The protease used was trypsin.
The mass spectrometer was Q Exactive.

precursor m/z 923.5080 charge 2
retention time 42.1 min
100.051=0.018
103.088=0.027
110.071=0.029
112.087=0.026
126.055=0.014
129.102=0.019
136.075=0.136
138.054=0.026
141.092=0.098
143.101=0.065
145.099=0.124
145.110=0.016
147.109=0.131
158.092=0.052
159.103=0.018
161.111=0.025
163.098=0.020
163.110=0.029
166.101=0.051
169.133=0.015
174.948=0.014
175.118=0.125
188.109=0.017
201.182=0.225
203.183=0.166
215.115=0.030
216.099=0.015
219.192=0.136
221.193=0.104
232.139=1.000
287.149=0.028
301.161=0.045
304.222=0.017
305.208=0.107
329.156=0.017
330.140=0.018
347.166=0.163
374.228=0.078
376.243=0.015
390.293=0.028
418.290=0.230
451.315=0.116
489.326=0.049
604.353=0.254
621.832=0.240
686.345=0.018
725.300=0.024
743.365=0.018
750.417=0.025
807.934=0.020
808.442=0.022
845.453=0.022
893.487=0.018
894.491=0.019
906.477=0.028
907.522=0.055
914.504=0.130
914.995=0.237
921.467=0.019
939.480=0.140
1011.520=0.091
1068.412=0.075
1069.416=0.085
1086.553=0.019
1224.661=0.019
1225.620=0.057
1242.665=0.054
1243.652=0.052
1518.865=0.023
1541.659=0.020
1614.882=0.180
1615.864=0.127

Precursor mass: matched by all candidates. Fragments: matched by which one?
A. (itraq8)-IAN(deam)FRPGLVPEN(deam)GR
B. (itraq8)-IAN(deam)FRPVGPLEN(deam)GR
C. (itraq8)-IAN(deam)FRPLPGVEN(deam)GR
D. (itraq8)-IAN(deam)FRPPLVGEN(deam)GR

Answer: B

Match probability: 99%
Peak labels:
175.118	y1
232.139	y2
347.166	y3
686.345	y6
743.365	y7
939.480	y9
1242.665	y11
621.832	y11²⁺
418.290	b1
489.326	b2
604.353	b3
907.522	b5
750.417	b11²⁺
1614.882	b12
807.934	b12²⁺
158.092	y1-NH3
215.115	y2-NH3
329.156	y3-H2O
330.140	y3-NH3
921.467	y9-H2O
1224.661	y11-H2O
1225.620	y11-NH3
390.293	a1
914.504	p-H2O²⁺
914.995	p-NH3²⁺
112.087	imm. R-NH3
808.442	b12²⁺ 13C